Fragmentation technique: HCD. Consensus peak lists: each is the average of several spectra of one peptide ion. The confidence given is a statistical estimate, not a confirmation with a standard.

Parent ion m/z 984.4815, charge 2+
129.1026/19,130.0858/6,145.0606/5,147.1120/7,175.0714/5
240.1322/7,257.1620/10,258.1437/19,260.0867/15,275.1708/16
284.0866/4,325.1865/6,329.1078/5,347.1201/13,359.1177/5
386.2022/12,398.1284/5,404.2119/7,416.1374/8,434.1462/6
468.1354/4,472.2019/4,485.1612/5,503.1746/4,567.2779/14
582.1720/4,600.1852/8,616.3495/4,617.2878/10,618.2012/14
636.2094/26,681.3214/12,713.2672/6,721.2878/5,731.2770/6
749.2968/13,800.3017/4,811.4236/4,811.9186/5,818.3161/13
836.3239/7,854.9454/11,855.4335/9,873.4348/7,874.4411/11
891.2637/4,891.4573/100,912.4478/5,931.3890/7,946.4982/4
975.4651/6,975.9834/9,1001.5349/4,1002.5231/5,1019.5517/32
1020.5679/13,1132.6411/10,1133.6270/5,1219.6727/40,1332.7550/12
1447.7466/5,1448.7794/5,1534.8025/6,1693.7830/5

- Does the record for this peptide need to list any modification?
  Negative.

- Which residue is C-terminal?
  Lysine (K)

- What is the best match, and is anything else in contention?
  SGDSSSDISLKPLNYEQK
Certainty: 99%

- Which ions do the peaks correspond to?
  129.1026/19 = y1-H2O,130.0858/6 = y1-NH3,145.0606/5 = b2,147.1120/7 = y1,175.0714/5 = int. SS
240.1322/7 = ?,257.1620/10 = y2-H2O,258.1437/19 = y2-NH3,260.0867/15 = b3,275.1708/16 = y2
284.0866/4 = ?,325.1865/6 = int. PLN,329.1078/5 = b4-H2O,347.1201/13 = b4,359.1177/5 = ?
386.2022/12 = y3-H2O,398.1284/5 = ?,404.2119/7 = y3,416.1374/8 = b5-H2O,434.1462/6 = b5
468.1354/4 = ?,472.2019/4 = ?,485.1612/5 = ?,503.1746/4 = b6-H2O,567.2779/14 = y4
582.1720/4 = ?,600.1852/8 = ?,616.3495/4 = ?,617.2878/10 = int. PLNYE,618.2012/14 = b7-H2O
636.2094/26 = b7,681.3214/12 = y5,713.2672/6 = ?,721.2878/5 = a8,731.2770/6 = b8-H2O
749.2968/13 = b8,800.3017/4 = ?,811.4236/4 = y14++,811.9186/5 = y14++ 13C,818.3161/13 = b9-H2O
836.3239/7 = b9,854.9454/11 = y15++,855.4335/9 = y15++ 13C,873.4348/7 = y7-H2O,874.4411/11 = y7-NH3
891.2637/4 = ?,891.4573/100 = y7,912.4478/5 = y16++,931.3890/7 = b10-H2O,946.4982/4 = ?
975.4651/6 = prec-H2O++,975.9834/9 = prec-NH3++,1001.5349/4 = y8-H2O,1002.5231/5 = y8-NH3,1019.5517/32 = y8
1020.5679/13 = y8 13C,1132.6411/10 = y9,1133.6270/5 = y9 13C,1219.6727/40 = y10,1332.7550/12 = y11
1447.7466/5 = ?,1448.7794/5 = ?,1534.8025/6 = y13,1693.7830/5 = b16

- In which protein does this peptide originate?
  Protein YdgA (ydgA, P77804), residues 150 to 167.

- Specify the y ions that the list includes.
  y1, y2, y3, y4, y5, y7, y8, y9, y10, y11, y13, y14, y15 and y16.

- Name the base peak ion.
  m/z 891.4573 is assigned as y7, that is, the last 7 residues (PLNYEQK), charge 1+.